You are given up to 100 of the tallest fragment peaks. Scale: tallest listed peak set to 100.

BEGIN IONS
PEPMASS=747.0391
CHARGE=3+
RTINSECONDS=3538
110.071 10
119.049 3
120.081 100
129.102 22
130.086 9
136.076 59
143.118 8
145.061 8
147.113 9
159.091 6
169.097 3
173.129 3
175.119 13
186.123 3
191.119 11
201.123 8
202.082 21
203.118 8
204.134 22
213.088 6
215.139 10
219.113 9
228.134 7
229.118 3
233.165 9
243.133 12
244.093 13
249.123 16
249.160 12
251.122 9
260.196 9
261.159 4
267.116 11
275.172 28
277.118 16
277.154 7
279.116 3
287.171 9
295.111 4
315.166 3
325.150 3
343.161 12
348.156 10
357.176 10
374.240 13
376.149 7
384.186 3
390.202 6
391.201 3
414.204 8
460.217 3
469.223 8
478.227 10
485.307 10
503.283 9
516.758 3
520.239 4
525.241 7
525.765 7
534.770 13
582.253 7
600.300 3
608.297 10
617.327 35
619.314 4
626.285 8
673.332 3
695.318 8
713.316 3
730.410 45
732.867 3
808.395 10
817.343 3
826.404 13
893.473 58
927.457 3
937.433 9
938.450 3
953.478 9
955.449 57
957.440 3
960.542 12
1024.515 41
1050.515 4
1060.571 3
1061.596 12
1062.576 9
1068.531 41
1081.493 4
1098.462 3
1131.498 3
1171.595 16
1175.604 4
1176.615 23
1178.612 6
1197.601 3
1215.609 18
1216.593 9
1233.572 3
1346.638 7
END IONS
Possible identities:
1. GTTHQTSLELFMYLNEVAGK [0.99]
PTMs: none; Formula: C99H155N25O32S; Precursor mass error: -1.6 ppm; Share of listed intensity explained: 74%; Source protein: Argininosuccinate synthase (ASS1, P00966); Position in protein: 241-260; Precursor neutral mass: 2238.095 Da; Order not shown by the fragments: G1-Q5
Annotation: immonium H (110.071), immonium F (120.081), y1-H2O (129.102), y1-NH3 (130.086), immonium Y (136.076), y1 (147.113), int(SL-CO) (173.129), y2-H2O (186.123), int(SL) (201.123), y2 (204.134), int(LE-CO) (215.139), int(LN) (228.134), int(EV) (229.118), int(LF-CO) (233.165), int(LE) (243.133), int(NE) (244.093), int(YL-CO) (249.160), int(FM-CO) (251.122), int(LF) (261.159), int(MY-CO) (267.116), y3 (275.172), int(YL) (277.154), int(FM) (279.116), int(MY) (295.111), int(NEV-H2O) (325.150), int(NEV) (343.161), b7-H2O++ (348.156), int(LNE) (357.176), y4 (374.240), int(ELF) (390.202), int(YLN) (391.201), b9-H2O++ (469.223), b9++ (478.227), y5 (503.283), int(YLNE) (520.239), b5 (525.241), b10-H2O++ (525.765), b10++ (534.770), y6-NH3 (600.300), b11++ (608.297), y6 (617.327), b6 (626.285), b7-H2O (695.318), b7 (713.316), y7 (730.410), b8-H2O (808.395), b8 (826.404), y8 (893.473), a9 (927.457), b9-H2O (937.433), b9 (955.449), y9 (1024.515), b10-H2O (1050.515), b10 (1068.531), y10 (1171.595), b11-H2O (1197.601), b11 (1215.609), b12 (1346.638)

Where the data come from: Sample origin: Homo sapiens. Fragmented using HCD.